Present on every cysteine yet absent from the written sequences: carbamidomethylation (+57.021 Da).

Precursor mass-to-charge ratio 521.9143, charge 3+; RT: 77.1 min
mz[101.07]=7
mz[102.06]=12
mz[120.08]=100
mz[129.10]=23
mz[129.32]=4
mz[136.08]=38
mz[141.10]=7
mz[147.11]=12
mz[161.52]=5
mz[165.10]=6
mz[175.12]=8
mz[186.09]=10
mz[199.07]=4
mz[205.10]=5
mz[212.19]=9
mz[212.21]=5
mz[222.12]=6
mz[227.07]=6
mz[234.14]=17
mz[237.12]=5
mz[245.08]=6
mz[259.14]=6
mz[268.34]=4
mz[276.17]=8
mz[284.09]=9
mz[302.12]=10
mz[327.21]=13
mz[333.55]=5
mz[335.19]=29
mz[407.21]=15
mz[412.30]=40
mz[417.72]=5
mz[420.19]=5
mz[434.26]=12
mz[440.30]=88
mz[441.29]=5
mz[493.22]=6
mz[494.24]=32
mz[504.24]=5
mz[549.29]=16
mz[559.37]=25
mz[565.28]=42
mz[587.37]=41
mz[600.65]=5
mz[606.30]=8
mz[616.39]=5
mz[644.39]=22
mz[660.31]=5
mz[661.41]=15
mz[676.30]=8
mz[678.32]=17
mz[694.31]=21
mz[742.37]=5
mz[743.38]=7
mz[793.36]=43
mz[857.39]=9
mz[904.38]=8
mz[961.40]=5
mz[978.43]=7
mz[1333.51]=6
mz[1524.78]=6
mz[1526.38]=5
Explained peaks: 175.12 = y1 | 276.17 = y2 | 407.21 = y3 | 494.24 = y4 | 565.28 = y5 | 694.31 = y6 | 857.39 = y7 | 493.22 = b4 | 606.30 = b5 | 259.14 = y2-NH3 | 676.30 = y6-H2O | 420.19 = y7-H2O++ | 102.06 = immonium E | 120.08 = immonium F | 136.08 = immonium Y
Putative peptide: GKFCLTYEASMTR
Confidence in the match: 99%
PTMs: only the fixed ones
Molecular formula: C67H106N18O21S2
Theoretical neutral mass: 1562.7221 Da
Explained intensity: 35%
Cleavages seen: 9 of 12
Precursor neutral mass: 1562.721 Da
Further peaks fit a co-eluting peptide: RIGIFGQDEDVTSK (3+), giving 147.11 = y1 | 234.14 = y2 | 327.21 = b3 | 335.19 = y3 | 434.26 = y4 | 440.30 = b4 | 549.29 = y5 | 587.37 = b5 | 644.39 = b6 | 793.36 = y7

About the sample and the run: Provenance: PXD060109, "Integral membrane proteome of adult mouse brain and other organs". Taxonomy: Mus musculus. Recorded for this sample: genotype: wild type; material: heart; extract: integral membrane fraction (carbonate-extracted); time: adult. The proteins were cleaved with trypsin.